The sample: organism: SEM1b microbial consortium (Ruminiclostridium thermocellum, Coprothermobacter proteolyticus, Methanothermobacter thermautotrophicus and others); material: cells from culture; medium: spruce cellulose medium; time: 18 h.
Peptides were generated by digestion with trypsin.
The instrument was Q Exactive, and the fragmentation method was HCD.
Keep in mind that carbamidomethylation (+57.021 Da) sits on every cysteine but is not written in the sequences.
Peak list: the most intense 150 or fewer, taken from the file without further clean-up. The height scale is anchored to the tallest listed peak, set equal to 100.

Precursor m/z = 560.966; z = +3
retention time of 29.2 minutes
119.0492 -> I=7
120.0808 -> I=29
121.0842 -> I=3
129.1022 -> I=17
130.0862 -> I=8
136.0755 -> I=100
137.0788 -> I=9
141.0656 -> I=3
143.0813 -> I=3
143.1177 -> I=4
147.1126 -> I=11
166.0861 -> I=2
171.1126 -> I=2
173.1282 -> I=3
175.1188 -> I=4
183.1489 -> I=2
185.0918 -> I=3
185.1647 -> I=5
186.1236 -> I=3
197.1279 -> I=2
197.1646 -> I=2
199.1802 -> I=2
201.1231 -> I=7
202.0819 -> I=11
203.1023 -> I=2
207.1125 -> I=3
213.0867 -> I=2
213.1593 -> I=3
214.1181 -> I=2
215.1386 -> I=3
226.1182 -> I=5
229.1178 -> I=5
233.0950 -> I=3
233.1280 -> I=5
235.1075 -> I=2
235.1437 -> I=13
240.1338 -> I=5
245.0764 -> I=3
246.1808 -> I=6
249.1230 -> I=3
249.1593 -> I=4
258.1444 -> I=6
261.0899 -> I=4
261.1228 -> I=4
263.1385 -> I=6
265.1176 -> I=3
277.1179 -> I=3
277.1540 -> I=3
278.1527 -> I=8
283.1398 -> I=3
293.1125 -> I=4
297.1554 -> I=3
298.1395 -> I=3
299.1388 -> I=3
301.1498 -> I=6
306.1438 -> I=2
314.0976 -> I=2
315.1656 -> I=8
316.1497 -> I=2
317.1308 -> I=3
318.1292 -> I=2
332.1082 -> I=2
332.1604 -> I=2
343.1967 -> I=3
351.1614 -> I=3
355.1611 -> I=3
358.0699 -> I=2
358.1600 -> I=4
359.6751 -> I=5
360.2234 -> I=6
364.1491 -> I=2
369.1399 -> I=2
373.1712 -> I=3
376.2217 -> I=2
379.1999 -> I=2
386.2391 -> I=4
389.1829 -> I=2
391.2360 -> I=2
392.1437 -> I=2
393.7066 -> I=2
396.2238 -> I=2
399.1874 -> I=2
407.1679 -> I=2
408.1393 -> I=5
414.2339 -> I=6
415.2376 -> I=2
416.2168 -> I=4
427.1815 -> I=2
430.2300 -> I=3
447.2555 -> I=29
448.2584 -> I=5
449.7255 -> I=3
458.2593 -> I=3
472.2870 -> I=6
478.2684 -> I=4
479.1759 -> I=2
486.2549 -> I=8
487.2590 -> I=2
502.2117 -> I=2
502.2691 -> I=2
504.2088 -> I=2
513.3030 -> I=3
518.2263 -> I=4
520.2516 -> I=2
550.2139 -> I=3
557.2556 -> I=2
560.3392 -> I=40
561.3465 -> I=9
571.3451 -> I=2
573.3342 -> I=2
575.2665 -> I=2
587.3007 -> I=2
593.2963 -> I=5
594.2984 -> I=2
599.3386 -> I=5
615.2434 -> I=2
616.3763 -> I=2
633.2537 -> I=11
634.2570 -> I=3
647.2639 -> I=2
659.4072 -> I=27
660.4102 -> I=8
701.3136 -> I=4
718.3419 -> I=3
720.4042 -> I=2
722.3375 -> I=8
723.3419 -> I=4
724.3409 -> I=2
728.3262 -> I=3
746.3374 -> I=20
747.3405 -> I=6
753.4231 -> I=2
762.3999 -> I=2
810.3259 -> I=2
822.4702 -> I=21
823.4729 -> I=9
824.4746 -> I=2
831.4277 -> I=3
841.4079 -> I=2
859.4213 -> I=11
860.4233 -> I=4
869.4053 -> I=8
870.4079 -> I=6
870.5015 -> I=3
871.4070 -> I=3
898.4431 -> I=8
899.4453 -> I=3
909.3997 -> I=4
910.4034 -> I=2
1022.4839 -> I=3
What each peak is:
147.1126 y1
246.1808 y2
360.2234 y3
447.2555 y4
659.4072 y6
822.4702 y7
261.0899 b2
389.1829 b3
518.2263 b4
633.2537 b5
317.1308 b5^2
746.3374 b6
859.4213 b7
1022.4839 b8
129.1022 y1-18
130.0862 y1-17
343.1967 y3-17
430.2300 y4-17
573.3342 y10-18^2
615.2434 b5-18
728.3262 b6-18
841.4079 b7-18
233.0950 a2
718.3419 a6
831.4277 a7
173.1282 int IS-28
185.1647 int VI-28
186.1236 int NV-28
201.1231 int IS
202.0819 int SN
213.1593 int VI
214.1181 int NV
229.1178 int DI
235.1437 int YV-28
240.1338 int EK-18
245.0764 int ED
249.1593 int LY-28
258.1444 int EK
263.1385 int YV
277.1540 int LY
283.1398 int SNV-18
297.1554 int ISN-18
301.1498 int SNV
315.1656 int ISN
355.1611 int KED-18
358.1600 int EDI
373.1712 int KED
376.2217 int LYV
414.2339 int VISN
486.2549 int KEDI
502.2117 int EKED
136.0755 imm. Y
137.0788 imm. Y+i
415.2376 int VISN+i
448.2584 y4+i
487.2590 int KEDI+i
634.2570 b5+i
660.4102 y6+i
747.3405 b6+i
823.4729 y7+i
824.4746 y7+2i
860.4233 b7+i
Candidates, best first:
1. MEKEDILYVISNVK | secure, 99%
Theoretical neutral mass: 1679.8804 Da; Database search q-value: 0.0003; Organism: Acetivibrio thermocellus; Measured neutral mass: 1679.876 Da; Order not shown by the fragments: M1-E2, V9-I10